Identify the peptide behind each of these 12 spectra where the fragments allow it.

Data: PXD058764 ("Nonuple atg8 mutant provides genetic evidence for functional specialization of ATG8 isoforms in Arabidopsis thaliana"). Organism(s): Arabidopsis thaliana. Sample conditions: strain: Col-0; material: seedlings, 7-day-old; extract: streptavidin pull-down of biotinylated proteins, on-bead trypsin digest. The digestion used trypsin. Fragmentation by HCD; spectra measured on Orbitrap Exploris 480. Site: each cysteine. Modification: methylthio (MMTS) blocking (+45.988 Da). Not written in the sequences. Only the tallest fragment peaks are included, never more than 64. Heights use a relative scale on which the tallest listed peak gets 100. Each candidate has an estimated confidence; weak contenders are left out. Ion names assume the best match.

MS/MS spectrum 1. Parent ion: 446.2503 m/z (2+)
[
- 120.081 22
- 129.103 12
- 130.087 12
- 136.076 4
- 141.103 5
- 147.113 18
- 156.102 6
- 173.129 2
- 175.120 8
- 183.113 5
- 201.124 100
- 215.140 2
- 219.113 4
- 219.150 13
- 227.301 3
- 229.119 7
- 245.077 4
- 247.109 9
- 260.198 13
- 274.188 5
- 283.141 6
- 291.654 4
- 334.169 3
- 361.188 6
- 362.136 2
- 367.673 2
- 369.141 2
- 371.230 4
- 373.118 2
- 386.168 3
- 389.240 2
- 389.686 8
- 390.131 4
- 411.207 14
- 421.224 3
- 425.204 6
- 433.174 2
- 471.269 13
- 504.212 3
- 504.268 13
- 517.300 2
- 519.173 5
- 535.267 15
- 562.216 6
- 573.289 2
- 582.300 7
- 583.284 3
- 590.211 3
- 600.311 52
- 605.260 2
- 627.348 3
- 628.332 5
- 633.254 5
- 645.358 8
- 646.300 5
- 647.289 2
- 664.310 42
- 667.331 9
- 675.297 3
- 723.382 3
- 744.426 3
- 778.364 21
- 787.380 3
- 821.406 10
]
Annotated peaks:
y1 +K: 147.113
y2 +I: 260.198
y4 +EQ: 517.300
y5 +Q: 645.358
y6 +V: 744.426
y1-H2O: 129.103
y1-NH3: 130.087
y3-NH3: 371.230
y5-H2O: 627.348
y5-NH3: 628.332
a2: 219.150
imm(F): 120.081
Peptide: FVQEQIK - high, 90%
Chemical formula: C41H66N10O12
Explained intensity: 20%

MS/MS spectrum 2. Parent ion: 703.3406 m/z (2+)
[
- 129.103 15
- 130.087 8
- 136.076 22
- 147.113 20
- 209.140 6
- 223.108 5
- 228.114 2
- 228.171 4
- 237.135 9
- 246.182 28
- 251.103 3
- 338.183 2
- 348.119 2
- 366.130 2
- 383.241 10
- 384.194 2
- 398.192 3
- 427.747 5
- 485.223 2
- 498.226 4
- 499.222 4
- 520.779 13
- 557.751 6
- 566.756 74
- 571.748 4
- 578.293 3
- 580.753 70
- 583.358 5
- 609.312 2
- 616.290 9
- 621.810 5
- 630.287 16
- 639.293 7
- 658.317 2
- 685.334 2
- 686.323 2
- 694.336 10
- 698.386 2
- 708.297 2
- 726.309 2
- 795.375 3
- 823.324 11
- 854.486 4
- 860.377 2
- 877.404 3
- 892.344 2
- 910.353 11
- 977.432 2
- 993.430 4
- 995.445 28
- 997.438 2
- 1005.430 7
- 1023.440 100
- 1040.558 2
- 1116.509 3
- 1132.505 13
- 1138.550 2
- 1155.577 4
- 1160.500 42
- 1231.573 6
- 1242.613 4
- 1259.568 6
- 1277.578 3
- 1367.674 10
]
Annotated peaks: no ion series assigned
Peptide: unidentified

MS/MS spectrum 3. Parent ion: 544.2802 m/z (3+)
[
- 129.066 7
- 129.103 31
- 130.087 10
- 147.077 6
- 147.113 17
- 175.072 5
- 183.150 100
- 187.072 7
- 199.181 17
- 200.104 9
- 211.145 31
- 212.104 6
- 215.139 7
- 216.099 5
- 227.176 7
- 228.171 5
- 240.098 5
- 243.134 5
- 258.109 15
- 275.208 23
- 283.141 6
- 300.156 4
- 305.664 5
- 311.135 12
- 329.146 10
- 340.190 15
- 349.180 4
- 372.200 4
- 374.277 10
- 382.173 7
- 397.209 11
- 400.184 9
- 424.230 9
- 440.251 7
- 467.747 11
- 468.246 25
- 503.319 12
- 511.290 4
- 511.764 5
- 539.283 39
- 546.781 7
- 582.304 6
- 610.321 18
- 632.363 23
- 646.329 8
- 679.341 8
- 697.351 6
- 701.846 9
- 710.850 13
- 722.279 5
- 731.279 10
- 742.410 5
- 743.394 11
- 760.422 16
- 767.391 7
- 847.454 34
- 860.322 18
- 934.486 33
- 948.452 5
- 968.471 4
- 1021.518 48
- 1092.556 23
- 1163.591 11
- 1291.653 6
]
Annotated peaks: no ion series assigned
Peptide: no peptide assigned

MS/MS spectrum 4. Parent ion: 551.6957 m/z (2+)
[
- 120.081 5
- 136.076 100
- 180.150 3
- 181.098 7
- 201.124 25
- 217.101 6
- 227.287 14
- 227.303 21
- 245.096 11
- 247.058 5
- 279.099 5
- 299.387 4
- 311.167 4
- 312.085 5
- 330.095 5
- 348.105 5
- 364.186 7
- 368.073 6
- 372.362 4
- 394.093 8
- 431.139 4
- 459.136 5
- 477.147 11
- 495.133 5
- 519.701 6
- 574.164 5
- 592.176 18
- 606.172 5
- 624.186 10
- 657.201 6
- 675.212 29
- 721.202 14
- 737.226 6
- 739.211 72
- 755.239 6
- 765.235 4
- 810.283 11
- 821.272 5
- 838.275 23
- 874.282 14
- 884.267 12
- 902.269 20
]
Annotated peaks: no ion series assigned
Peptide: unknown

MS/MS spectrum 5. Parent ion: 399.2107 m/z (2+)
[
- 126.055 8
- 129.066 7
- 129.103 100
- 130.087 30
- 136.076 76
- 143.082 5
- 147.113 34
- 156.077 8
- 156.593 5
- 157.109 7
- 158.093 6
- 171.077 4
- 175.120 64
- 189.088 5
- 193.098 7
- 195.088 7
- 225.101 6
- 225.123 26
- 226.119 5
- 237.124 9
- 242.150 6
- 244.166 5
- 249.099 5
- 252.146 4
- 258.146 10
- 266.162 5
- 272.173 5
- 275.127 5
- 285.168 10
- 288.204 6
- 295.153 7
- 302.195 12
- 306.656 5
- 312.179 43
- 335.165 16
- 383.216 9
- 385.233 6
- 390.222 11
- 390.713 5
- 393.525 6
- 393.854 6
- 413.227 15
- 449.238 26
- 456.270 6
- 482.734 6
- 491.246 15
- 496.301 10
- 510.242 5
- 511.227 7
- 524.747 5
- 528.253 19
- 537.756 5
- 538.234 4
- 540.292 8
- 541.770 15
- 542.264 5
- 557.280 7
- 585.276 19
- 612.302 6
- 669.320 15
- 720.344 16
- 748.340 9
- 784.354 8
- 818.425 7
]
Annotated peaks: no ion series assigned
Peptide: no reliable match

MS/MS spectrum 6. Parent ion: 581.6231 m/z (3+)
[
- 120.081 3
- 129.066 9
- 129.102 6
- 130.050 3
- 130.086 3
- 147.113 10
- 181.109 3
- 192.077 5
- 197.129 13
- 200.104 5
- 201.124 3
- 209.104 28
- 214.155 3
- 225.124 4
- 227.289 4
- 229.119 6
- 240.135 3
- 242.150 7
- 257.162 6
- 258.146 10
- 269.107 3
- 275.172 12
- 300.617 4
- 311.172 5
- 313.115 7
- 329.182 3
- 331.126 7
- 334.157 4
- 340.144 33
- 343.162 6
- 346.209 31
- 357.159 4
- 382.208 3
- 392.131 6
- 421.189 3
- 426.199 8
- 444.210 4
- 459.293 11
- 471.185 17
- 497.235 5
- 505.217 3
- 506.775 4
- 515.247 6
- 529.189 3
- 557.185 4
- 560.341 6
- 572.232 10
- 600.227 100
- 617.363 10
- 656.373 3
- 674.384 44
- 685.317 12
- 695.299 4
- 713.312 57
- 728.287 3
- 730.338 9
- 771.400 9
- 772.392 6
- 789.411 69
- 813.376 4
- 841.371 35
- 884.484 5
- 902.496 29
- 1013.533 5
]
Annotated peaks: no ion series assigned
Peptide: unknown

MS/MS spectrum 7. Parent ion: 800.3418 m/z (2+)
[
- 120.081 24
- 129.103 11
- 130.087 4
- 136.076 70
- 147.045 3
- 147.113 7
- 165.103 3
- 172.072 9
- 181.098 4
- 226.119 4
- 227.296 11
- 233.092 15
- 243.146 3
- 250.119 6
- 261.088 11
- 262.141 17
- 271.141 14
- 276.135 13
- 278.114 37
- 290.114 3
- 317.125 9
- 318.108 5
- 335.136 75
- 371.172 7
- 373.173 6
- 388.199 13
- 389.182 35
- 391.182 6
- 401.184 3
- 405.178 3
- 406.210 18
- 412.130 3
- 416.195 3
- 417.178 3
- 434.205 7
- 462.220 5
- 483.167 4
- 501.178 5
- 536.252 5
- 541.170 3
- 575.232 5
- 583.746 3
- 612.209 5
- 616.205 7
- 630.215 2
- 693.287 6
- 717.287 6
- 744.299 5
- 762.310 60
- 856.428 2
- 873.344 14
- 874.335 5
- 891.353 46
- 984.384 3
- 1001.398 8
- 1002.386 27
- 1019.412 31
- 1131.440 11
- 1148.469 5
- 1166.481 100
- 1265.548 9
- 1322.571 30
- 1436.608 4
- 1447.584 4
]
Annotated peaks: no ion series assigned
Peptide: unknown

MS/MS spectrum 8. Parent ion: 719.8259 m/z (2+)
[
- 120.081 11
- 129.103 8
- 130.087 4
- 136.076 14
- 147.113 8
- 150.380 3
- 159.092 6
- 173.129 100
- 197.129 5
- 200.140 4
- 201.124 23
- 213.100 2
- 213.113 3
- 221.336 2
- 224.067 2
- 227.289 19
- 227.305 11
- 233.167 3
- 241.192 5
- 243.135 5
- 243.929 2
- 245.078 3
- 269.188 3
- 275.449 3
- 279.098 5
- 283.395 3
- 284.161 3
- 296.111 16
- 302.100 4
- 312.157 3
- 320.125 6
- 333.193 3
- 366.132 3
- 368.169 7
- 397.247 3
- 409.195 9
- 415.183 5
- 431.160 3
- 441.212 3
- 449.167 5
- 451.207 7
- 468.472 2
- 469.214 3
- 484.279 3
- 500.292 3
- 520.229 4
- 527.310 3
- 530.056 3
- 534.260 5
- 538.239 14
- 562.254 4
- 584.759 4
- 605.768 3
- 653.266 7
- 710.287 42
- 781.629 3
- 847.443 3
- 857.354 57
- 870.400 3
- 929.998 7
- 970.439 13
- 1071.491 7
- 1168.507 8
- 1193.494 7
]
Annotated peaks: no ion series assigned
Peptide: no peptide assigned

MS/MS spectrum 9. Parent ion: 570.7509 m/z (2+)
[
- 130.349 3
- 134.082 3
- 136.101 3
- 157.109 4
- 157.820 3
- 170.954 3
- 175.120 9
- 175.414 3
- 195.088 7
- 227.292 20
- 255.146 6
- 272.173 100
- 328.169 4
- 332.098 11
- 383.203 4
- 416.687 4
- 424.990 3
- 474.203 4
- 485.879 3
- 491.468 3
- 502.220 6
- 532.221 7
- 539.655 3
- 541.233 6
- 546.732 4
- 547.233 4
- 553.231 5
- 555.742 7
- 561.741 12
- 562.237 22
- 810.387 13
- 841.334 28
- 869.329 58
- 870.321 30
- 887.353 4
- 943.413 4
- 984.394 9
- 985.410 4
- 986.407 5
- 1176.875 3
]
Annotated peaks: no ion series assigned
Peptide: none found

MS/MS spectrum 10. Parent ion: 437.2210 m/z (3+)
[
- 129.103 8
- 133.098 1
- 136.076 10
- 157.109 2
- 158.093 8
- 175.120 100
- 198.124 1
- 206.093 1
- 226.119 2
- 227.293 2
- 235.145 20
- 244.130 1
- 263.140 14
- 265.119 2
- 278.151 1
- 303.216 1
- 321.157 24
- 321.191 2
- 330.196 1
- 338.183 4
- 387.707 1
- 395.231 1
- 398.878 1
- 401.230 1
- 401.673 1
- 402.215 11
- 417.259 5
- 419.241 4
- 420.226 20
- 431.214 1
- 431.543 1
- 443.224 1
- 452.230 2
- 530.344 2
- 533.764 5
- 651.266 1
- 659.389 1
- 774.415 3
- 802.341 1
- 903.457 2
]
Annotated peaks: no ion series assigned
Peptide: unassigned

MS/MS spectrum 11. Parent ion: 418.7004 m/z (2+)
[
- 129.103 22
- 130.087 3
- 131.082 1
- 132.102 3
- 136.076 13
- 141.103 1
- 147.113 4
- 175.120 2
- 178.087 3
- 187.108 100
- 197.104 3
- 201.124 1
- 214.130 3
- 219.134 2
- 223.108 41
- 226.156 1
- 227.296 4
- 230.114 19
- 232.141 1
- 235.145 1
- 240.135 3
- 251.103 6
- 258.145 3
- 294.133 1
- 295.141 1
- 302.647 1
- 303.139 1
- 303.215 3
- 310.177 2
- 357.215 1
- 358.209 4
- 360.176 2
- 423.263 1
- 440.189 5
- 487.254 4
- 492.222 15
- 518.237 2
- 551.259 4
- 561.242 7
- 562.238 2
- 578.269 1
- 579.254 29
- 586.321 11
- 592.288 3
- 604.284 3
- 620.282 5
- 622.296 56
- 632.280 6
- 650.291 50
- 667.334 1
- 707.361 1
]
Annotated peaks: no ion series assigned
Peptide: unassigned

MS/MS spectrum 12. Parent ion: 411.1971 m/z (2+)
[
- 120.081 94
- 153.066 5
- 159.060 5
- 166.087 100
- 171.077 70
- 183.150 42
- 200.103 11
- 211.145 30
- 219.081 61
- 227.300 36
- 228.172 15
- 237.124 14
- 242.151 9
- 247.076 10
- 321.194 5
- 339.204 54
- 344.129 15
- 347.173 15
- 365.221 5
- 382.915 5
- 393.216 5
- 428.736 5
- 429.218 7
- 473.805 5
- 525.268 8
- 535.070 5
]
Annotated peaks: no ion series assigned
Peptide: no peptide assigned